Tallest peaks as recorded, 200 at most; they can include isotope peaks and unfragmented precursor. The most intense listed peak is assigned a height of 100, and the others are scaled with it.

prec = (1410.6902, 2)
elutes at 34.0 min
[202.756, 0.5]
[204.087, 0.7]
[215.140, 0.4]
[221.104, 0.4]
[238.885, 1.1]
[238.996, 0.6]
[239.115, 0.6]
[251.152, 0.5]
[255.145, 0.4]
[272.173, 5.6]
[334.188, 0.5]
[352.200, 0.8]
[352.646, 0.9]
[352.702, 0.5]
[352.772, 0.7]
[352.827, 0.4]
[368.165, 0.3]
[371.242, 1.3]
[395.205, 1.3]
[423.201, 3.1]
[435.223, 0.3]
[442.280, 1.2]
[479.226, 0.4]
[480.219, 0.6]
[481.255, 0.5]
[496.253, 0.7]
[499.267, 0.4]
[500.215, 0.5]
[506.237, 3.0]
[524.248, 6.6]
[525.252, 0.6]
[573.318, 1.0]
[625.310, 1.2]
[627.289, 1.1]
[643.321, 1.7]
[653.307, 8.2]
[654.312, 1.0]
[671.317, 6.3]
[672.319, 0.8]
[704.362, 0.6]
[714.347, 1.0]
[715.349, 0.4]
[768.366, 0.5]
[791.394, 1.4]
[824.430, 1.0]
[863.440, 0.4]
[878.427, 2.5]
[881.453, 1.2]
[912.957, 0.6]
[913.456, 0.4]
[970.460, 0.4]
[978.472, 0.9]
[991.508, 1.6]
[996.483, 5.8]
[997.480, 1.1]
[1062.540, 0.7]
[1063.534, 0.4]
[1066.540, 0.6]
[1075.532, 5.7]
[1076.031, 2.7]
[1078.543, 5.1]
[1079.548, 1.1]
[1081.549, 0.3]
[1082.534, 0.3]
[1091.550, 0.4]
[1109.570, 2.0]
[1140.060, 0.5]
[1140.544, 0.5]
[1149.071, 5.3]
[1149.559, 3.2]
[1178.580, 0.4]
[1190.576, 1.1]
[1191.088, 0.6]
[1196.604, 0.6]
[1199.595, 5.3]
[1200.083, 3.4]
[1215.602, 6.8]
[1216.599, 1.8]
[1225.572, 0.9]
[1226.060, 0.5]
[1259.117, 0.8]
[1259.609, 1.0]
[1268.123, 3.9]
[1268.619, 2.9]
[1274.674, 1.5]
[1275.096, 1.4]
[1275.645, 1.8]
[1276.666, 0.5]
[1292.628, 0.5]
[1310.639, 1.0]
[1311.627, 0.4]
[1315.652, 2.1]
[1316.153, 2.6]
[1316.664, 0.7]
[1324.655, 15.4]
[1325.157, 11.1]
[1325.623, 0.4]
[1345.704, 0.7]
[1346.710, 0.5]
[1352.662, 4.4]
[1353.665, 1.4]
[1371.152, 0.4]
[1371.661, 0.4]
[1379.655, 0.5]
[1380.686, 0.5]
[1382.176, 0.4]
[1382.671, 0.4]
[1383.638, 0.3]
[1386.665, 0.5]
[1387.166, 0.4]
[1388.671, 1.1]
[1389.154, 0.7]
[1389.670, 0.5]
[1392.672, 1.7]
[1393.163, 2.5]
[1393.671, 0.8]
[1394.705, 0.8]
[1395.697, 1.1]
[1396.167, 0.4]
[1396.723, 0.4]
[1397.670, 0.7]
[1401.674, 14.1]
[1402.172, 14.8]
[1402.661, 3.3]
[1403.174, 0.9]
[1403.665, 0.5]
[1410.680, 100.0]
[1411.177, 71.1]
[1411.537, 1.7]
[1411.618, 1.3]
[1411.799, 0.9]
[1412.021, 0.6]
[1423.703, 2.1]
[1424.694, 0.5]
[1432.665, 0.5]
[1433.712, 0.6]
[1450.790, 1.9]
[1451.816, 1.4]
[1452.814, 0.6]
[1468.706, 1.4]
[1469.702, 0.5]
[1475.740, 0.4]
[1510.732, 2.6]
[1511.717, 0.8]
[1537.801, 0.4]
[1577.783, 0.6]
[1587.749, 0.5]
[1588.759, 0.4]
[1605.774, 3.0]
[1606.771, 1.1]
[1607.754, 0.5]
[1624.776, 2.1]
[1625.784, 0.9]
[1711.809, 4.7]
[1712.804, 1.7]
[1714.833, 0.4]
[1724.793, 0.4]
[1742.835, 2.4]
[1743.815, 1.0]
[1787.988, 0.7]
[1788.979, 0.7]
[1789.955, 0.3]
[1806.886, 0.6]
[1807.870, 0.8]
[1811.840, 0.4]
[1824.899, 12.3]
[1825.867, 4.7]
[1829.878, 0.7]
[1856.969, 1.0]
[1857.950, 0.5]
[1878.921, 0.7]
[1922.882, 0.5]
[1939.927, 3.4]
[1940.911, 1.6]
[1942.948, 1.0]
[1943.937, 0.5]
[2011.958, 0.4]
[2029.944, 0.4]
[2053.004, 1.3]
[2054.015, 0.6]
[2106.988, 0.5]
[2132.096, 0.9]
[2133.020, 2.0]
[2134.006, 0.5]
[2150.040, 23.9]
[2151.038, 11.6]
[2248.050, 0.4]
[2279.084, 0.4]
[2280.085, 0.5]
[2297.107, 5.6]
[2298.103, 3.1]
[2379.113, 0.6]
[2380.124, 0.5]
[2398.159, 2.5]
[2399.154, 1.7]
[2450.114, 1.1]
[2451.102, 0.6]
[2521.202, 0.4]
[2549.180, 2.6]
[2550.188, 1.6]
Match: GDIHTFPLDLSNSAHHSLSSMMAVPR
Chance of being right: 0.99
Formula: C121H190N36O38S2
Calculated monoisotopic mass: 2819.3483 Da
Precursor error: +6.2 ppm
From protein: Immunoglobulin heavy constant mu (IGHM, H9GZQ9)
Residues: 177-202
Precursor neutral mass: 2819.366 Da
Assignments:
| m/z | ion |
|---|---|
| 221.104 | int HT-H2O |
| 239.115 | int HT |
| 251.152 | int IH |
| 255.145 | y2-NH3+ |
| 272.173 | y2+ |
| 334.188 | int IHT-H2O |
| 352.200 | int IHT |
| 371.242 | y3+ |
| 395.205 | a4+ |
| 423.201 | b4+ |
| 442.280 | y4+ |
| 496.253 | a5+ |
| 499.267 | int IHTF |
| 506.237 | b5-H2O+ |
| 524.248 | b5+ |
| 525.252 | b5+ M+1 |
| 573.318 | y5+ |
| 643.321 | a6+ |
| 653.307 | b6-H2O+ |
| 654.312 | b6-H2O+ M+1 |
| 671.317 | b6+ |
| 672.319 | b6+ M+1 |
| 704.362 | y6+ |
| 768.366 | b7+ |
| 791.394 | y7+ |
| 863.440 | b8-H2O+ |
| 878.427 | y8+ |
| 881.453 | b8+ |
| 912.957 | y17++ |
| 913.456 | y17++ M+1 |
| 970.460 | y18++ |
| 978.472 | b9-H2O+ |
| 991.508 | y9+ |
| 996.483 | b9+ |
| 997.480 | b9+ M+1 |
| 1075.532 | y20++ |
| 1076.031 | y20++ M+1 |
| 1078.543 | y10+ |
| 1079.548 | y10+ M+1 |
| 1091.550 | b10-H2O+ |
| 1109.570 | b10+ |
| 1140.060 | y21-H2O++ |
| 1140.544 | y21-NH3++ |
| 1149.071 | y21++ |
| 1178.580 | b11-H2O+ |
| 1190.576 | y22-H2O++ |
| 1196.604 | b11+ |
| 1199.595 | y22++ |
| 1215.602 | y11+ |
| 1216.599 | y11+ M+1 |
| 1225.572 | b23++ |
| 1259.117 | y23-H2O++ |
| 1259.609 | y23-H2O++ M+1 |
| 1268.123 | y23++ |
| 1268.619 | y23++ M+1 |
| 1275.096 | b24++ |
| 1292.628 | b12-H2O+ |
| 1310.639 | b12+ |
| 1315.652 | y24-H2O++ |
| 1316.153 | y24-H2O++ M+1 |
| 1316.664 | y24-H2O++ M+2 |
| 1324.655 | y24++ |
| 1325.157 | y24++ M+1 |
| 1352.662 | y12+ |
| 1353.665 | y12+ M+1 |
| 1379.655 | b13-H2O+ |
| 1382.176 | y25++ |
| 1382.671 | y25++ M+1 |
| 1397.670 | b13+ |
| 1401.674 | p-H2O++ |
| 1402.172 | p-H2O++ M+1 |
| 1410.680 | p++ |
| 1411.177 | p++ M+1 |
| 1423.703 | y13+ |
| 1424.694 | y13+ M+1 |
| 1468.706 | b14+ |
| 1469.702 | b14+ M+1 |
| 1510.732 | y14+ |
| 1577.783 | a15+ |
| 1587.749 | b15-H2O+ |
| 1588.759 | b15-H2O+ M+1 |
| 1605.774 | b15+ |
| 1606.771 | b15+ M+1 |
| 1607.754 | y15-NH3+ |
| 1624.776 | y15+ |
| 1625.784 | y15+ M+1 |
| 1711.809 | y16+ |
| 1712.804 | y16+ M+1 |
| 1714.833 | a16+ |
| 1742.835 | b16+ |
| 1806.886 | y17-H2O+ |
| 1807.870 | y17-NH3+ |
| 1811.840 | b17-H2O+ |
| 1824.899 | y17+ |
| 1829.878 | b17+ |
| 1922.882 | y18-NH3+ |
| 1939.927 | y18+ |
| 1942.948 | b18+ |
| 1943.937 | b18+ M+1 |
| 2011.958 | b19-H2O+ |
| 2053.004 | y19+ |
| 2054.015 | y19+ M+1 |
| 2133.020 | y20-NH3+ |
| 2134.006 | y20-NH3+ M+1 |
| 2150.040 | y20+ |
| 2151.038 | y20+ M+1 |
| 2248.050 | b21+ |
| 2297.107 | y21+ |
| 2298.103 | y21+ M+1 |
| 2379.113 | b22+ |
| 2380.124 | b22+ M+1 |
| 2398.159 | y22+ |
| 2399.154 | y22+ M+1 |
| 2450.114 | b23+ |
| 2451.102 | b23+ M+1 |
| 2521.202 | a24+ |
| 2549.180 | b24+ |
| 2550.188 | b24+ M+1 |

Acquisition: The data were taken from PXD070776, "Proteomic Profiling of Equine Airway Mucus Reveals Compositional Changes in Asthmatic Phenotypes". In terms of species, the sample is from Equus caballus. The sample: material: airway mucus from bronchoalveolar lavage fluid; extract: Alcian Blue precipitated mucus pellet, FASP tryptic digest. The enzyme used for digestion was trypsin. Instrument used: Q Exactive HF. Fragmentation used: HCD.